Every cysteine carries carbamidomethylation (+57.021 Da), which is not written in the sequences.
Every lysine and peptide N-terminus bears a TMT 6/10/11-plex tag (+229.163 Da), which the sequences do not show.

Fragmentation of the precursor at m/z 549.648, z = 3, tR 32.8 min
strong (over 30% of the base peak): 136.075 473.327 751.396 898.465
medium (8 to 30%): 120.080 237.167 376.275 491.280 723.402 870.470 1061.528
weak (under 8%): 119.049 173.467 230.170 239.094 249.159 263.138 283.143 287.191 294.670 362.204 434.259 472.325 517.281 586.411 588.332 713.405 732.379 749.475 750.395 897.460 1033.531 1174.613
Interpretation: GFGPYFYLPK, very high
Mods: only the fixed ones; Chemical formula: C78[13C]8H121N13[15N]2O17; Intensity explained: 93%; Cleavages seen: 9 of 9; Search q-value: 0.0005; Protein: Malate synthase (CTHT_0012510, G0S166); Species: Chaetomium thermophilum; Neutral mass: 1645.922 Da; Residues the ladder does not order: none
Explained peaks: y1 376.275, y2 473.327, y2^2+ 237.167, y3 586.411, y4 749.475, b1 287.191, b2 434.259, b3 491.280, b4 588.332, b5 751.396, b6 898.465, b7 1061.528, b8 1174.613, a5 723.402, a6 870.470, a7 1033.531, Imm-F 120.080, Imm-Y 136.075, intact tag 230.170

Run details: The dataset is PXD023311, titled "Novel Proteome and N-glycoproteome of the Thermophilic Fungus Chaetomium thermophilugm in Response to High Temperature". Origin (species): Thermochaetoides thermophila. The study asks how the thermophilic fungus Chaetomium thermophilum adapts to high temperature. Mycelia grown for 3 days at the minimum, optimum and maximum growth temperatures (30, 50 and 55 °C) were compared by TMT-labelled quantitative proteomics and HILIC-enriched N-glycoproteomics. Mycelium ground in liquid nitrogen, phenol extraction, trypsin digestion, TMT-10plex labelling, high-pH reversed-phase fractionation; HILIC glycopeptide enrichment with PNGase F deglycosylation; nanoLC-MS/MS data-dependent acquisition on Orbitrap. The sample: strain: CGMCC 3.17990; material: mycelium; medium: CCM medium; time: 3 days growth; temperature: 30, 50 and 55 °C mixed in one TMT set; fraction: 16. The digesting enzyme was trypsin. Instrument used: Q Exactive Plus. Fragmentation used: HCD.